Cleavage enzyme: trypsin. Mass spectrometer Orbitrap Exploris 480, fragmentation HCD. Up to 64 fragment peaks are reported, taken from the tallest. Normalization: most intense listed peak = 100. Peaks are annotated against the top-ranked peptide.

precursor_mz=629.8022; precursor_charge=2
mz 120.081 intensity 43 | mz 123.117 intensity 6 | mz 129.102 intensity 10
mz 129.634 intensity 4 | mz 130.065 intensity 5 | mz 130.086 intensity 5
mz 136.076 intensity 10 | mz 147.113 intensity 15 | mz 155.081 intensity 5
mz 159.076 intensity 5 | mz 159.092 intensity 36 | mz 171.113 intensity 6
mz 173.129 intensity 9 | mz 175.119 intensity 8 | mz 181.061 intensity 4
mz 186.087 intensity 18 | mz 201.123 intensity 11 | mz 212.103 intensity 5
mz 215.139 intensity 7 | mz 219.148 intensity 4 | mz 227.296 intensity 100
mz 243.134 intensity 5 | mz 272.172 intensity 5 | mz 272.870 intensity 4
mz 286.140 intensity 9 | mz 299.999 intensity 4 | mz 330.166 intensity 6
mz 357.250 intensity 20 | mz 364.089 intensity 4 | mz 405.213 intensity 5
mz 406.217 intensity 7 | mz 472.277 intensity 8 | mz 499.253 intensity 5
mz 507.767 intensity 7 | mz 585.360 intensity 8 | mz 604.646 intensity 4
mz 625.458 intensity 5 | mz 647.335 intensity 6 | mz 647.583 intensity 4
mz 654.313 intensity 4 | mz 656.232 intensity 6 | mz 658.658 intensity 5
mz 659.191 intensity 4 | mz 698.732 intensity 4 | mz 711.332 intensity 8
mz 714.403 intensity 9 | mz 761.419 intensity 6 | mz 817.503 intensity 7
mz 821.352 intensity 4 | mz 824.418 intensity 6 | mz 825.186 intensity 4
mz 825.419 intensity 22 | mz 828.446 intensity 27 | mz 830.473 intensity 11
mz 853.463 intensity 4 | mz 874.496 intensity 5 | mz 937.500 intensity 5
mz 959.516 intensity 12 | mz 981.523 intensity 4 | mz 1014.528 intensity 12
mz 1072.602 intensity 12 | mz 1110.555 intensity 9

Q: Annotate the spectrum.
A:
129.102 y1-H2O
130.086 y1-NH3
147.113 y1
159.092 imm W
357.250 y3
406.217 y7-NH3^2
472.277 y4
499.253 y8-NH3^2
507.767 y8^2
585.360 y5
656.232 b5-H2O
714.403 y6
828.446 y7
1014.528 y8

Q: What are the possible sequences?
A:
#1 EDWNEIDPIK: high

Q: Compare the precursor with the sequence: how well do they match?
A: By calculation the m/z is 629.8011, which means an error of +1.7 ppm.

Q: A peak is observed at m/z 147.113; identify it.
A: The m/z 147.113 peak is y1, meaning the last residue (K), charge 1+.